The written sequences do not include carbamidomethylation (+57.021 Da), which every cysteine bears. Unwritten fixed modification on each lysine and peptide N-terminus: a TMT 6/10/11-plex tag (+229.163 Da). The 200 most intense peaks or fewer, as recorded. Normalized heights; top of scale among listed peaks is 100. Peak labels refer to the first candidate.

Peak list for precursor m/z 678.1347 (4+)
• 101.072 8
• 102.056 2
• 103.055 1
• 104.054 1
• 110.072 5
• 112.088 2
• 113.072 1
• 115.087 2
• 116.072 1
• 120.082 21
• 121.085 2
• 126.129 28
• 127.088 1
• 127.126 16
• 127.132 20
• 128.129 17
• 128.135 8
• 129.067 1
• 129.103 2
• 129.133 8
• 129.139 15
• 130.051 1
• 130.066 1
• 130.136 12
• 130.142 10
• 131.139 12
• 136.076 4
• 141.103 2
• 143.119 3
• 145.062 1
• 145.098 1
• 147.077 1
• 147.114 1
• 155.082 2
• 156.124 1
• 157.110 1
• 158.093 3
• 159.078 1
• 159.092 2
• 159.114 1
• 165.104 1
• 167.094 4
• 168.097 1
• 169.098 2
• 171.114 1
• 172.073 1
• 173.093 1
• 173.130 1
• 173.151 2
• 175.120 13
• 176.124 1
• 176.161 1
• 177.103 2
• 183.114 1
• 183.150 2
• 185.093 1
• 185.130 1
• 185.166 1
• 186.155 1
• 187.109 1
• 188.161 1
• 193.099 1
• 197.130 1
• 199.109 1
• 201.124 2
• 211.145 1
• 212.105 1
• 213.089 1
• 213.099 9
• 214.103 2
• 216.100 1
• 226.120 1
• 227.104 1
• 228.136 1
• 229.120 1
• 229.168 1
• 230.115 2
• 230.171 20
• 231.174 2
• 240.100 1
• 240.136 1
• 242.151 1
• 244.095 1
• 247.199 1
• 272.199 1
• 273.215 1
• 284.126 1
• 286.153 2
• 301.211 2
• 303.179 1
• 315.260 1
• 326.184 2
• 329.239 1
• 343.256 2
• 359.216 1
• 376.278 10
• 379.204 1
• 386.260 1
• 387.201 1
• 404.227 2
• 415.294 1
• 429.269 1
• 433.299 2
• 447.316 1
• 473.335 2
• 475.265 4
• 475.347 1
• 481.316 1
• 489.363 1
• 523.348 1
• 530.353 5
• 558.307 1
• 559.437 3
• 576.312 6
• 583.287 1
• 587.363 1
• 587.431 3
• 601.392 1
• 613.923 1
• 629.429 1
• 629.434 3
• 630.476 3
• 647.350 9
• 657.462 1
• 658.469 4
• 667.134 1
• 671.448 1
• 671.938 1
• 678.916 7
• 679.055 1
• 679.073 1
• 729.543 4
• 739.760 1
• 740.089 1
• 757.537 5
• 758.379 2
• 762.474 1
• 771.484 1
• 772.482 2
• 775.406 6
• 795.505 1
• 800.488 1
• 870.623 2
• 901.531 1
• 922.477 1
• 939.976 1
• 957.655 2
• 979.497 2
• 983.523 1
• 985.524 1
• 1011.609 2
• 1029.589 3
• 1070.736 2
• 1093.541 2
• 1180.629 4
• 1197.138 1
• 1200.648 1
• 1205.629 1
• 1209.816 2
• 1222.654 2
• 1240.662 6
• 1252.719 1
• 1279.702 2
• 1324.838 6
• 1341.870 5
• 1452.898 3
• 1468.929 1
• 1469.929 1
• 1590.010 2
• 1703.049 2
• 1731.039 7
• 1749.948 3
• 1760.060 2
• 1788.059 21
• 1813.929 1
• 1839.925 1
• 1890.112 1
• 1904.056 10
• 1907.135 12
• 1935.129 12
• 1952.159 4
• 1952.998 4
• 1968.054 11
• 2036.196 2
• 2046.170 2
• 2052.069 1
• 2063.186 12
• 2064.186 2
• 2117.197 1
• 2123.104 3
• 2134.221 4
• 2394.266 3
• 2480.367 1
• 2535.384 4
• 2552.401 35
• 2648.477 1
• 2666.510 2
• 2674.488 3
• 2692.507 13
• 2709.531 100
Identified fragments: 175.120 [y1] | 303.179 [y2] | 404.227 [y3] | 475.265 [y4] | 576.312 [y5] | 647.350 [y6] | 775.406 [y7] | 922.477 [y8] | 979.497 [y9] | 1093.541 [y10] | 1839.925 [y16] | 1952.998 [y17] | 2052.069 [y18] | 2123.104 [y19] | 587.431 [b1] | 658.469 [b2] | 757.537 [b3] | 870.623 [b4] | 957.655 [b5] | 1070.736 [b6] | 613.923 [b7++] | 1341.870 [b8] | 1731.039 [b11] | 1788.059 [b12] | 1935.129 [b13] | 2063.186 [b14] | 2134.221 [b15] | 157.110 [y1-H2O] | 158.093 [y1-NH3] | 286.153 [y2-NH3] | 387.201 [y3-NH3] | 558.307 [y5-H2O] | 758.379 [y7-NH3] | 379.204 [y7-H2O++] | 1209.816 [b7-NH3] | 1324.838 [b8-NH3] | 1452.898 [b9-NH3] | 800.488 [b10-NH3++] | 2046.170 [b14-NH3] | 2117.197 [b15-NH3] | 559.437 [a1] | 630.476 [a2] | 729.543 [a3] | 1703.049 [a11] | 1760.060 [a12] | 1907.135 [a13] | 2709.531 [parent] | 101.072 [immonium Q] | 112.088 [immonium R-NH3] | 120.082 [immonium F] | 230.171 [cleaved tag] | 126.129 [tag reporter] | 127.126 [tag reporter] | 127.132 [tag reporter] | 128.129 [tag reporter] | 128.135 [tag reporter] | 129.133 [tag reporter] | 129.139 [tag reporter] | 130.136 [tag reporter] | 130.142 [tag reporter] | 131.139 [tag reporter] | 121.085 [immonium F M+1] | 176.124 [y1 M+1] | 231.174 [cleaved tag M+1] | 2064.186 [b14 M+1]
Peptide matches: {"KAVISLRDQFNGFQATATQR": 0.99}
Modifications: only the fixed ones
Elemental formula: C114[13C]8H199N33[15N]2O34
Theoretical neutral mass: 2708.5128 Da
Error: -1.1 ppm
Backbone bonds with an ion: 18 of 19
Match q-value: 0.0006
Protein match: Cell division coordinator CpoB (cpoB, Q0K7W7)
Protein positions: 37-56
Taxon: Cupriavidus necator
Observed mass: 2708.510 Da
Residues the ladder does not order: Q9-F10

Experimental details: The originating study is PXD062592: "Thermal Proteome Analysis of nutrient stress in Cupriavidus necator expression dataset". Source organism: Cupriavidus necator H16. Sample details: strain: H16; material: cells. The enzyme used for digestion was trypsin. Spectrometer: Q Exactive. Note that fragments of known charge are reported as if singly charged.